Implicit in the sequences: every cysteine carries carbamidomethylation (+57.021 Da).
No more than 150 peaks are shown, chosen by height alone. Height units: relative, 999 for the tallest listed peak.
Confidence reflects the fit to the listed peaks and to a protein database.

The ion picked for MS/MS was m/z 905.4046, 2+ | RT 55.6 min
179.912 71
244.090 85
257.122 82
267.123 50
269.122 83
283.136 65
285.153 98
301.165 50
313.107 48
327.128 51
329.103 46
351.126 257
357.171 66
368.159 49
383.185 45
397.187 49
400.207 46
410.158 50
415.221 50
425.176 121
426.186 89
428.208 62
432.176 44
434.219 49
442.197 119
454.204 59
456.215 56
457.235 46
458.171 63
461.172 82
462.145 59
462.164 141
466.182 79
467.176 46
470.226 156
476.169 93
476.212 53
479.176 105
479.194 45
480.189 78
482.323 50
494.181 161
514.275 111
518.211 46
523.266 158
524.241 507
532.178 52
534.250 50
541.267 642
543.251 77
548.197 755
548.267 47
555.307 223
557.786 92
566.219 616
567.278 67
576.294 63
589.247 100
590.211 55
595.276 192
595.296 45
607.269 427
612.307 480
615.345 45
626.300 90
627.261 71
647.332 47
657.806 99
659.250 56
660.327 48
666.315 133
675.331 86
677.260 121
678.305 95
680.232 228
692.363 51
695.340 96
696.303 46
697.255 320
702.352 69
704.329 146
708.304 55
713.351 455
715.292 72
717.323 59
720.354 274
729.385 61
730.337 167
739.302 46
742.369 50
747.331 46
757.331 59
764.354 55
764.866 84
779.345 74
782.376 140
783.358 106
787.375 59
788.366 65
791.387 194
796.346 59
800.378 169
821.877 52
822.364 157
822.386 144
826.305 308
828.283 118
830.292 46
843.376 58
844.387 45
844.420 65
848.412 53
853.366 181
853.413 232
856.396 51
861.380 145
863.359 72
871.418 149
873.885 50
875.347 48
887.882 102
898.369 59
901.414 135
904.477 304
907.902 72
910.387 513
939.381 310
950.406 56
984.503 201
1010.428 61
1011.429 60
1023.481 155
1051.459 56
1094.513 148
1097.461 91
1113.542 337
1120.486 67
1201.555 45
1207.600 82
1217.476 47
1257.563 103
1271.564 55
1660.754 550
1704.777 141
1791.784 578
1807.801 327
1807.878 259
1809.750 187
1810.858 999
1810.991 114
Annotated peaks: 351.126 is y_3 +NSM; 479.194 is y_4 +Q; 566.219 is y_5 +S; 697.255 is y_6 +M; 826.305 is y_7 +E; 939.381 is y_8 +L; 1010.428 is y_9 +A; 1097.461 is y_10 +S; 257.122 is b_3 +AAN; 442.197 is b_6 +AGG; 541.267 is b_7 +V; 612.307 is b_8 +A; 713.351 is b_9 +T; 800.378 is b_10 +S; 871.418 is b_11 +A; 984.503 is b_12 +L; 1113.542 is b_13 +E; 1660.754 is b_18; 461.172 is y_4-H2O; 462.164 is y_4-NH3; 680.232 is y_6-NH3; 368.159 is b_5-NH3; 425.176 is b_6-NH3; 523.266 is b_7-H2O; 524.241 is b_7-NH3; 595.276 is b_8-NH3; 695.340 is b_9-H2O; 782.376 is b_10-H2O; 783.358 is b_10-NH3; 853.413 is b_11-H2O; 285.153 is AGGV internal; 1011.429 is y_9 13C
Proposed sequence: AANAGGVATSALEMSQNSM [0.99]
Modified residues: none
Monoisotopic mass: 1808.8033 Da
Precursor error: -4.8 ppm
Matched intensity: 36%
Bond coverage: 13 of 18
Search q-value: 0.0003

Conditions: Enzyme: trypsin.